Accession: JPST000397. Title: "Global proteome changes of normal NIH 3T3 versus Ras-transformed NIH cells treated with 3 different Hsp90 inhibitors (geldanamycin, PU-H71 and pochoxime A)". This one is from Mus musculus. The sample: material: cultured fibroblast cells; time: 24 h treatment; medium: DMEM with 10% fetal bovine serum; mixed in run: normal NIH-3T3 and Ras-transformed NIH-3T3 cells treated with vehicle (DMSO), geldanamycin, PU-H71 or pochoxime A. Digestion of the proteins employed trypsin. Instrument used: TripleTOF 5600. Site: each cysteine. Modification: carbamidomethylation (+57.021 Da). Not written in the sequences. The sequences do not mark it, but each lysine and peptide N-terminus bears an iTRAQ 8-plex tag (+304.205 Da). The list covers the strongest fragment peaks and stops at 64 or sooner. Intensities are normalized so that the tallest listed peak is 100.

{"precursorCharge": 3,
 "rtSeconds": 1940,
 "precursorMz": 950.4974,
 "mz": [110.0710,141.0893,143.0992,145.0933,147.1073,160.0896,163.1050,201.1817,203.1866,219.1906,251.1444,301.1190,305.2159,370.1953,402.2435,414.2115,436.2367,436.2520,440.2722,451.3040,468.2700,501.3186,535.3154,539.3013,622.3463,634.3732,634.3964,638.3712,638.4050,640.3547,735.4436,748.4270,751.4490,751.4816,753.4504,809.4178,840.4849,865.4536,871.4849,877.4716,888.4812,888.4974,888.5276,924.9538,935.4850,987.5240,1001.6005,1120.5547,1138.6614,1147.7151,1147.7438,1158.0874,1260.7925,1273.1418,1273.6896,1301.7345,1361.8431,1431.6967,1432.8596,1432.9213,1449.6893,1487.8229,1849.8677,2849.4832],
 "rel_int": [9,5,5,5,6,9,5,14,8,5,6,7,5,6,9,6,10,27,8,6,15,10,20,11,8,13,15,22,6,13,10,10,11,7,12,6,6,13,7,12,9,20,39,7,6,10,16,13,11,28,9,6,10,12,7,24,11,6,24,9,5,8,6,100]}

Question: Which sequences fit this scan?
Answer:
1) MVVNEGADGGQSVYHIHLHVLGGR (confidence 99%)

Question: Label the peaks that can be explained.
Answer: parent (2849.48); y8 (888.53); b1 (436.25); y11 (1301.73); y6 (638.37); b2 (535.32); y9 (1001.60); b3 (634.40); y16^2+ (865.45); b8 (1120.55); b5 (877.47); y10 (1138.66); y7 (751.45); y5 (501.32); b7-H2O (987.52); b4 (748.43); imm. H (110.07); y4 (402.24); y13 (1487.82); y8-NH3 (871.48); b15^2+ (924.95); YHI internal (414.21); y22^2+ (1158.09); b12-H2O (1431.70); b12 (1449.69)

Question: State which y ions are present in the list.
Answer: y4, y5, y6, y7, y8, y9, y10, y11, y13, y16 and y22.